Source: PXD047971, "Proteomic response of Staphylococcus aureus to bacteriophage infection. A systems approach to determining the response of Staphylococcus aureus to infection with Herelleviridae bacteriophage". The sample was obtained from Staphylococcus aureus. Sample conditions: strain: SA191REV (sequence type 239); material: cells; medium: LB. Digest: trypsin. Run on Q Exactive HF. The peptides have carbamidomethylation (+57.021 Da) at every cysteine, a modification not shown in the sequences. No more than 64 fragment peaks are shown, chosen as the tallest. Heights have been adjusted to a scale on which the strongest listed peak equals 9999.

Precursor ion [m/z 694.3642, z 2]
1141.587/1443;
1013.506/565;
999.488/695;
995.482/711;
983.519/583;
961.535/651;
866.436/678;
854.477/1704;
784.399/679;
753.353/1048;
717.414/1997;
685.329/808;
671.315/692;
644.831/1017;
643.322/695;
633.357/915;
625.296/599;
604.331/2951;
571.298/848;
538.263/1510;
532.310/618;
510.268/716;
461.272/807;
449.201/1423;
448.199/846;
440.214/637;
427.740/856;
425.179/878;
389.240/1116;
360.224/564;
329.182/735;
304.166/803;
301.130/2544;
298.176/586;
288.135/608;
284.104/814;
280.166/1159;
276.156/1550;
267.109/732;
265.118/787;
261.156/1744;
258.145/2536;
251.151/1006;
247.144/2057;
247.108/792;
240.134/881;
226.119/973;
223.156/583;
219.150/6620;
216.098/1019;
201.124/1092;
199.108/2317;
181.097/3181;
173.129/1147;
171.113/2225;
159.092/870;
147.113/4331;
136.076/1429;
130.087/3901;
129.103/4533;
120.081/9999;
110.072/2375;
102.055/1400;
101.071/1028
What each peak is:
101.07	Imm-Q
102.06	Imm-E
110.07	Imm-H
120.08	Imm-F
129.10	y1-H2O
130.09	y1-NH3
147.11	y1
173.13	int. LS-CO
201.12	int. LS
216.10	int. SQ
219.15	a2
223.16	int. HL-CO
247.14	b2
251.15	int. HL
258.15	y2-H2O
267.11	int. EH
276.16	y2
304.17	b3
329.18	int. LSQ
389.24	y3
425.18	int. GTEH
427.74	y7 2+
571.30	y10 2+
604.33	y5
643.32	a6
644.83	y11 2+
671.32	b6
717.41	y6
784.40	b7
854.48	y7
983.52	y8
999.49	b9
1141.59	y10
Rank 1: VFGTEHLSQLEK
Estimated confidence: very strong
Modified residues: none | Calculated mass: 1386.7143 Da | Precursor mass error: -0.3 ppm | Explained intensity: 65% | Species: Staphylococcus aureus | Neutral mass: 1386.714 Da | Order not shown by the fragments: S8-Q9